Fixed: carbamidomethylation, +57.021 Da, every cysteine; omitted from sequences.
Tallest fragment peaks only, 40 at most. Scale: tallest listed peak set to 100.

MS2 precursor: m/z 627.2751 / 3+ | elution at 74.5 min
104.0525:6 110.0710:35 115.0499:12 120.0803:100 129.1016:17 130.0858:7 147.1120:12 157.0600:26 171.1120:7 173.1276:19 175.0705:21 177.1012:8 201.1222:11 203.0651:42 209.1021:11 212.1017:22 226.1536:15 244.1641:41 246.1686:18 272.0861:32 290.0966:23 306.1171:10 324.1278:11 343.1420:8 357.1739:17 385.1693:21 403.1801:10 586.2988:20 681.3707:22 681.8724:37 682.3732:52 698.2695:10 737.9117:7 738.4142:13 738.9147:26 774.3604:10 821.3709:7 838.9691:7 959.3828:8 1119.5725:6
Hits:
1) HADSTEGFGGFGMPNMPK [0.90]
Modifications: none
Molecular formula: C81H118N22O26S2
Monoisotopic mass: 1878.8029 Da
Backbone bonds with an ion: 8 of 17
Order taken from the database: H1-A2, S4-G7, F8-G10, G12-M13, P14-M16
Fragment assignments:
104.0525 immonium M
110.0710 immonium H
120.0803 immonium F
129.1016 y1-H2O
130.0858 y1-NH3
147.1120 y1
209.1021 b2
226.1536 y2-H2O
244.1641 y2
306.1171 b3-H2O
324.1278 b3
343.1420 internal-MPN
586.2988 y5
698.2695 b7
774.3604 y7
959.3828 b10

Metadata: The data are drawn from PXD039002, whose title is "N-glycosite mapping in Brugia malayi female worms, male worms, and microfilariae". organism=Brugia malayi. Recorded for this sample: material: whole worms; time: adult female; treatment: PNGase F deglycosylation in 18O water; extract: total tryptic peptides (no enrichment). The peptides come from proteins digested with trypsin. Instrument and fragmentation method: Q Exactive, HCD.